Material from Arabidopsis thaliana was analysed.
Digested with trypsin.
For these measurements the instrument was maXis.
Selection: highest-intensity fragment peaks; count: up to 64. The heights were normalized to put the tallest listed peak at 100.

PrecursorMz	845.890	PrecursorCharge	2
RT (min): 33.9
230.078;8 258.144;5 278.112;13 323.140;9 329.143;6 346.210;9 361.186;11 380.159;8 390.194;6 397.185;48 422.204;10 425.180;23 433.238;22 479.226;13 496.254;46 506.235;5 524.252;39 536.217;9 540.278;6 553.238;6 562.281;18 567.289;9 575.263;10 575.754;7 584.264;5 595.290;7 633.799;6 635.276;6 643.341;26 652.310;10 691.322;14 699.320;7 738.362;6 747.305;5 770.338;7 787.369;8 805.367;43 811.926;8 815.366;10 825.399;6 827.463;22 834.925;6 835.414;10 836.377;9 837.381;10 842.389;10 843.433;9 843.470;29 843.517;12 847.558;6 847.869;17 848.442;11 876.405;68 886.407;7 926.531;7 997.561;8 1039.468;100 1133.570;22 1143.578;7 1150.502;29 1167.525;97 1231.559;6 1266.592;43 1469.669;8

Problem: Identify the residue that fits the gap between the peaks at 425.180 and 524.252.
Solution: The residue matching the gap of 99.072 is valine (V), residue mass 99.068.

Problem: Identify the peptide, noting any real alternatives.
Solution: GYGFVQYANEESAQK
Confidence: confident
Runners-up: none close

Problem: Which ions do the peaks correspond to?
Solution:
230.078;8[?] 258.144;5[y2-NH3] 278.112;13[b3] 323.140;9[?] 329.143;6[?] 346.210;9[y3] 361.186;11[?] 380.159;8[?] 390.194;6[?] 397.185;48[a4] 422.204;10[?] 425.180;23[b4] 433.238;22[y4] 479.226;13[?] 496.254;46[a5] 506.235;5[b5-H2O] 524.252;39[b5] 536.217;9[?] 540.278;6[?] 553.238;6[?] 562.281;18[y5] 567.289;9[?] 575.263;10[y10-H2O^2] 575.754;7[y10-NH3^2] 584.264;5[y10^2] 595.290;7[?] 633.799;6[y11^2] 635.276;6[b6-NH3] 643.341;26[?] 652.310;10[b6] 691.322;14[y6] 699.320;7[?] 738.362;6[?] 747.305;5[?] 770.338;7[?] 787.369;8[a7] 805.367;43[y7] 811.926;8[?] 815.366;10[b7] 825.399;6[?] 827.463;22[?] 834.925;6[?] 835.414;10[?] 836.377;9[?] 837.381;10[precursor-NH3^2] 842.389;10[?] 843.433;9[?] 843.470;29[?] 843.517;12[?] 847.558;6[?] 847.869;17[?] 848.442;11[?] 876.405;68[y8] 886.407;7[b8] 926.531;7[?] 997.561;8[?] 1039.468;100[y9] 1133.570;22[?] 1143.578;7[?] 1150.502;29[y10-NH3] 1167.525;97[y10] 1231.559;6[?] 1266.592;43[y11] 1469.669;8[?]

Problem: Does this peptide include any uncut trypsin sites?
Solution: Missed sites: 0.